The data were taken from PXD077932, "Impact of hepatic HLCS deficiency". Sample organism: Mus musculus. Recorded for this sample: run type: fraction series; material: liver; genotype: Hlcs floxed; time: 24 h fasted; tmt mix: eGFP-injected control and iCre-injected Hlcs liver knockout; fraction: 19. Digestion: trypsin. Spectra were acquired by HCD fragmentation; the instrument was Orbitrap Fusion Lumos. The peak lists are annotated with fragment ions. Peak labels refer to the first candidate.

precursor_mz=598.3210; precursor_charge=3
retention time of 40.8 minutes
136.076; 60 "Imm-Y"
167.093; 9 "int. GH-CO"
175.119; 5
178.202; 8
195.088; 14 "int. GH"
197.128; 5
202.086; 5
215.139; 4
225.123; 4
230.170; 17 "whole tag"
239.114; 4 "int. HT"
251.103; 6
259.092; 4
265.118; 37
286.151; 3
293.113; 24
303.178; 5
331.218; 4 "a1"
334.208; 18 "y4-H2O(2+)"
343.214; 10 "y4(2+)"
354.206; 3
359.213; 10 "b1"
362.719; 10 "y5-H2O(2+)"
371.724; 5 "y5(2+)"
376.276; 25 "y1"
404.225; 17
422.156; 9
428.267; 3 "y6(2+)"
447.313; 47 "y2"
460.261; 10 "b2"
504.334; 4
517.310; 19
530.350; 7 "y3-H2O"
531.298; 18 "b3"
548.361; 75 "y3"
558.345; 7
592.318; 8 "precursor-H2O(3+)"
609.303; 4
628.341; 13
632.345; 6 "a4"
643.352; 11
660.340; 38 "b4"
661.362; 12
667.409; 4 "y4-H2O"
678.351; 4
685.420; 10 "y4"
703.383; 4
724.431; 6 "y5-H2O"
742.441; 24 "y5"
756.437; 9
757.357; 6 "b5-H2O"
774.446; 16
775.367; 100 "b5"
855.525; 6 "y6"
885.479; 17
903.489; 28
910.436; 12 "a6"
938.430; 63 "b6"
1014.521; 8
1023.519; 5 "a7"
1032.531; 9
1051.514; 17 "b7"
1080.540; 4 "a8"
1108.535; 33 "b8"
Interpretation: [TMT6plex]-ETAEN[Deamidated]YLGHTAK[TMT6plex] [99%]
PTMs: a TMT 6/10/11-plex tag on the N-terminus, deamidation on N5 and a TMT 6/10/11-plex tag on K12; Theoretical neutral mass: 1791.9409 Da; Error: +0.2 ppm; Explained intensity: 69%; Bond coverage: 11 of 11; Measured neutral mass: 1791.941 Da; Order not shown by the fragments: none